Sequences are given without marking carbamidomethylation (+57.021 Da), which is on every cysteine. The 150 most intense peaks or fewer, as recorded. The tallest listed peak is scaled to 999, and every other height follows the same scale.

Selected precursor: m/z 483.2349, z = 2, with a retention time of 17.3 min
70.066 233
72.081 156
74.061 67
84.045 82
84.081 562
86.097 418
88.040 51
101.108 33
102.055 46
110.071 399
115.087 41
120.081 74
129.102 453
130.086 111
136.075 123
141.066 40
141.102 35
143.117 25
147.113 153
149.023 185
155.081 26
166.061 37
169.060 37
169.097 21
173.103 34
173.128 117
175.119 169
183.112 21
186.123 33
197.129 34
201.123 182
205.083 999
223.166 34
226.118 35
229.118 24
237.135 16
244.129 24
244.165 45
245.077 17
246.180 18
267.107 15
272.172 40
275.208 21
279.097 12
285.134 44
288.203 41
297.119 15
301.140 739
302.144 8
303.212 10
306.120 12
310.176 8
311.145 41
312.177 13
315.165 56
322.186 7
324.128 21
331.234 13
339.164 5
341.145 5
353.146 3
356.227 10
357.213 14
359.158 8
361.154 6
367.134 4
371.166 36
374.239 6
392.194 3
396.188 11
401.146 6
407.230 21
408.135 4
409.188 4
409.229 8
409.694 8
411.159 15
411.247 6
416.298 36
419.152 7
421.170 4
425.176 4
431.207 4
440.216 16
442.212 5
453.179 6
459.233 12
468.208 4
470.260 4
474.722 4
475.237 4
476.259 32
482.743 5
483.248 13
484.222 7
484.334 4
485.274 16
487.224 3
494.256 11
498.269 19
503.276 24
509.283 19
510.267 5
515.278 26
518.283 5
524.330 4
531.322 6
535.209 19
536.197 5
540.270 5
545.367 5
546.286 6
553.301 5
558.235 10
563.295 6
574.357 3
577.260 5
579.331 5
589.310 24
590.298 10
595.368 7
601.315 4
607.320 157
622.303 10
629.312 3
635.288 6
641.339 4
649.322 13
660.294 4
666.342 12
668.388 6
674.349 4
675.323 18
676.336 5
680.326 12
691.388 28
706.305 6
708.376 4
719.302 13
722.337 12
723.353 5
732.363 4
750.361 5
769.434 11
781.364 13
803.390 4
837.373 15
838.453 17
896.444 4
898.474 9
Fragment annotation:
84.081	K-NH3 immonium
70.066	P immonium
175.119	y1+
607.320	y5+
120.081	F immonium
74.061	T immonium
88.040	D immonium
226.118	b2-H2O+
101.108	a1+
589.310	y5-H2O+
244.129	b2+
837.373	y7+
590.298	y5-NH3+
359.158	b3+
322.186	y2+
510.267	y4+
341.145	b3-H2O+
474.722	parent-NH3++
392.194	y3-NH3+
Call: KDDPTSFR
Probability: 0.90
Also possible: none
Modifications: none
Monoisotopic mass: 964.4614 Da
Mass error: -6.4 ppm
Intensity explained: 20%
Bond coverage: 6 of 7
Neutral mass: 964.455 Da
Likely co-fragmented peptide: DLDAHETHDIRK (3+, m/z 483.91): y1+ 147.113, b2+ 229.118, y2+ 303.212, y3+ 416.298, y4+ 531.322, y5+ 668.388, y6+ 769.434, y7+ 898.474

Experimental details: Sample organism: Schistosoma mansoni. The protein sample was treated with trypsin for digestion.